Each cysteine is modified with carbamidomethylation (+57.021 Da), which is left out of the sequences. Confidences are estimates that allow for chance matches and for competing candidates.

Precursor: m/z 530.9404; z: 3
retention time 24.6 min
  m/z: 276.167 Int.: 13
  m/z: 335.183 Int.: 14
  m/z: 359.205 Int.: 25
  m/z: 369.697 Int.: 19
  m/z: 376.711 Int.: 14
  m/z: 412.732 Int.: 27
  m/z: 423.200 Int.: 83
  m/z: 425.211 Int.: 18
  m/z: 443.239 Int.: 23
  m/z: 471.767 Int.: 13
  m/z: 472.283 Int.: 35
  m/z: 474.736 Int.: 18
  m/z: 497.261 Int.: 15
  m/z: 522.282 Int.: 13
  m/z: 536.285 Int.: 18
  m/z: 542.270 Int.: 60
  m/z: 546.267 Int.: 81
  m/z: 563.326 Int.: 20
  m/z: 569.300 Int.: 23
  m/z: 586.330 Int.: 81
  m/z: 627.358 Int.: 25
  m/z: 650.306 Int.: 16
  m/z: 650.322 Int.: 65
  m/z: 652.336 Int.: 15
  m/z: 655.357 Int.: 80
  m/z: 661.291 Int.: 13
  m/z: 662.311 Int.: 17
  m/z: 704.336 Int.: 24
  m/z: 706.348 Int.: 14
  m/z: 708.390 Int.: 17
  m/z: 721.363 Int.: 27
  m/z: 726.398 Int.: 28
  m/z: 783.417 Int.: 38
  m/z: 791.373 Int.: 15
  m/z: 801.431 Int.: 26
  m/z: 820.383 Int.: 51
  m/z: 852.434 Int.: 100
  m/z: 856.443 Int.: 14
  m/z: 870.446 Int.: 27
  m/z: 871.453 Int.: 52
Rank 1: YGLHAIAGSANIM(ox)TR 0.99
Modifications: oxidation on M13 | Elemental formula: C68H111N21O21S | Cleavages seen: 9 of 14 | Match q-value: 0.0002 | Protein match: TonB-dependent receptor (CCNA_01859, A0A0H3C8C8) | Residues: 155-169 | Measured neutral mass: 1589.799 Da
Labelled peaks:
276.17  y2
359.21  y3-64
423.20  y3
536.29  y4
542.27  b5
586.33  y5-64
627.36  a6
650.32  y5
655.36  b6
704.34  y6-17
708.39  b7-18
721.36  y6
726.40  b7
783.42  b8
791.37  y7-17
852.43  b9-18
870.45  b9

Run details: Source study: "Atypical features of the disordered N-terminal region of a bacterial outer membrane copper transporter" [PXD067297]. Species: Caulobacter vibrioides NA1000. Experimental condition: strain: NA1000; medium: PYE. The digesting enzyme was trypsin. The spectra were recorded on timsTOF Pro.